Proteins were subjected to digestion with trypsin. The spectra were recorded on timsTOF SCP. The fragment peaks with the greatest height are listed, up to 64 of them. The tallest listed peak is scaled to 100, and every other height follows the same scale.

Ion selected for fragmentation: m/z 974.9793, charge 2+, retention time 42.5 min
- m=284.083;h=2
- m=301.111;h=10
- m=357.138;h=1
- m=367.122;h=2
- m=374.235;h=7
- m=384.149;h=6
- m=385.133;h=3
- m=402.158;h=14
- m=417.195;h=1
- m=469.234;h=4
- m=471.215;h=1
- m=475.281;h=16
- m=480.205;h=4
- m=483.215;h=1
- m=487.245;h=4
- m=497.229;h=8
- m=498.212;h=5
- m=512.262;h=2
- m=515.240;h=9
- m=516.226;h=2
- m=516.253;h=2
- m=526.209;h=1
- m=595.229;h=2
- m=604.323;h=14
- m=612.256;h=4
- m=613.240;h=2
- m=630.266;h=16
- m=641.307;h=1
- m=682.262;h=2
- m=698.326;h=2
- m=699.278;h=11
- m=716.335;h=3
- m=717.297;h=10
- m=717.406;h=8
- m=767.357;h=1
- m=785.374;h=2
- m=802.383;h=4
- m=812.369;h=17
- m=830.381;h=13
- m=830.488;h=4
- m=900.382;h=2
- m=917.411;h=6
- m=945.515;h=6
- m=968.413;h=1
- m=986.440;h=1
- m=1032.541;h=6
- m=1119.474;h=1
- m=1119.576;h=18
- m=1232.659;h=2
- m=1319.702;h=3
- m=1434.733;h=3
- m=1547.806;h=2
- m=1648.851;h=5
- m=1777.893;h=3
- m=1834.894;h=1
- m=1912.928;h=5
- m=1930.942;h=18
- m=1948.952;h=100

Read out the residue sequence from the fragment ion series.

The neutral mass calculated from the precursor m/z 974.9793 and charge 2+ is 1947.944 Da.

Start at 19.018 (water plus a proton) and follow the y series from the C-terminus:
y ion 374.235: +355.217 = a stretch that the mass alone does not identify
y ion 475.281: +101.046 = T
y ion 604.323: +129.042 = E
y ion 717.406: +113.083 = L/I
y ion 830.488: +113.082 = L/I
y ion 945.515: +115.027 = a gap consistent with D
y ion 1032.541: +87.026 = S
y ion 1119.576: +87.035 = S
y ion 1232.659: +113.083 = L/I
y ion 1547.806: +315.147 = a stretch that the mass alone does not identify
y ion 1648.851: +101.045 = T
y ion 1777.893: +129.042 = E
Subtracting the last y ion from MH+: 171.06 = maybe G + N; order not shown

Start at 1.007 (a proton) and follow the b series from the N-terminus:
b ion 301.111: +300.104 = maybe H + Y, or N + W; order not shown
b ion 402.158: +101.047 = T
b ion 515.240: +113.082 = L/I
b ion 630.266: +115.026 = D
b ion 717.297: +87.031 = S
b ion 830.381: +113.084 = L/I
b ion 917.411: +87.030 = S
b ion 1119.474: +202.063 = maybe A + M, or C + V, or D + S; order not shown

Putting the steps together: [171.06]ETLDSLSS[115.027]LLET[355.217]. This is not a full sequence. Each L may be isoleucine.

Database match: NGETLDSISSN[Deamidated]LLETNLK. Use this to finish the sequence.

171.06 = NG (calculated 171.064)
115.027 = N[Deamidated] (calculated 115.027)
355.217 = NLK (calculated 355.222)
The peptide's calculated mass is 1947.964 Da.

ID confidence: firm, 99%
Assignments:
mz,ion
284.083,b3-17
301.111,b3
374.235,y3
384.149,b4-18
385.133,b4-17
402.158,b4
417.195,internal-TLDS
475.281,y4
487.245,a5
497.229,b5-18
498.212,b5-17
515.240,b5
604.323,y5
612.256,b6-18
613.240,b6-17
630.266,b6
717.297,b7
717.406,y6
802.383,a8
812.369,b8-18
830.381,b8
830.488,y7
900.382,b9-17
917.411,b9
945.515,y8
986.440,b10-18
1032.541,y9
1119.474,b11
1119.576,y10
1232.659,y11
1547.806,y14
1648.851,y15
1777.893,y16
1834.894,y17
1948.952,precursor